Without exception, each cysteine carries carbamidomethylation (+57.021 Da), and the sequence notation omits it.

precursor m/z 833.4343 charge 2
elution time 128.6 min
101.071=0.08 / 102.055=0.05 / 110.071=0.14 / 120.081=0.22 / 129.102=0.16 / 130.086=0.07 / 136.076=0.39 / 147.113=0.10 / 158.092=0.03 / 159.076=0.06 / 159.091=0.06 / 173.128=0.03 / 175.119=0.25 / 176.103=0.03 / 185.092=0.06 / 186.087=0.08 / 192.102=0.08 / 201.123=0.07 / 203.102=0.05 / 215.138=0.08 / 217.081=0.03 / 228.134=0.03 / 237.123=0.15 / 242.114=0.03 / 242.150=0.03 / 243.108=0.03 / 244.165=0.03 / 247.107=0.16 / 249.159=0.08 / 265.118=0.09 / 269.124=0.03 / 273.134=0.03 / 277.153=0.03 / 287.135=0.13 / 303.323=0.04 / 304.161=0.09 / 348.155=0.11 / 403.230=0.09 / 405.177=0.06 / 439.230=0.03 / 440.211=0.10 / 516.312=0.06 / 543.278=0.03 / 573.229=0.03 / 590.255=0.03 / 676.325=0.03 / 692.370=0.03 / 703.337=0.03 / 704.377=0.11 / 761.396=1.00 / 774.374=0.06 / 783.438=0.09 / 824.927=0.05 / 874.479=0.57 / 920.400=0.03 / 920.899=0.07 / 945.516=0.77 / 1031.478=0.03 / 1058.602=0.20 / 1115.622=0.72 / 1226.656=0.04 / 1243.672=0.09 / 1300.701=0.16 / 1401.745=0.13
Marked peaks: y1 +R at 175.119 | y2 +E at 304.161 | y3 +V at 403.230 | y4 +I at 516.312 | y6 +GM at 704.377 | y7 +G at 761.396 | y8 +I at 874.479 | y9 +A at 945.516 | y10 +L at 1058.602 | y11 +G at 1115.622 | y12 +Q at 1243.672 | y13 +G at 1300.701 | y14 +T at 1401.745 | b2 +YT at 265.118 | y1-NH3 at 158.092 | y2-NH3 at 287.135 | y12-NH3 at 1226.656 | y14-H2O^2 at 692.370 | b2-H2O at 247.107 | b3-H2O at 348.155 | b4-H2O at 405.177 | b6-H2O at 590.255 | b7-H2O at 703.337 | b8-H2O at 774.374 | a2 at 237.123 | parent-NH3^2 at 824.927 | internal TG at 159.076 | internal TT-H2O at 185.092 | internal GQ at 186.087 | internal TT at 203.102 | internal IGG at 228.134 | internal GLA at 242.150 | internal GQG at 243.108 | immonium Q at 101.071 | immonium E at 102.055 | immonium Y at 136.076
Best match: YTTGQGLAIGGMIVER
Estimated probability: 0.99
Elemental formula: C72H120N20O23S; Error: -0.9 ppm; Explained intensity: 77%; Bonds covered: 13 of 15; Precursor neutral mass: 1664.854 Da

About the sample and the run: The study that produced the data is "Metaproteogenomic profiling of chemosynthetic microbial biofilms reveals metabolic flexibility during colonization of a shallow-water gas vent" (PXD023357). Recorded for this sample: organism: microbial mat metagenome (Epsilon- and Gammaproteobacteria); material: filamentous microbial biofilm; setting: shallow-water marine gas vent, about 3 m depth; extract: total protein, Laemmli buffer and urea, in-gel trypsin digest; method: label-free nanoLC-MS/MS, C18, Q Exactive HF, data-dependent acquisition. Proteins were digested with trypsin.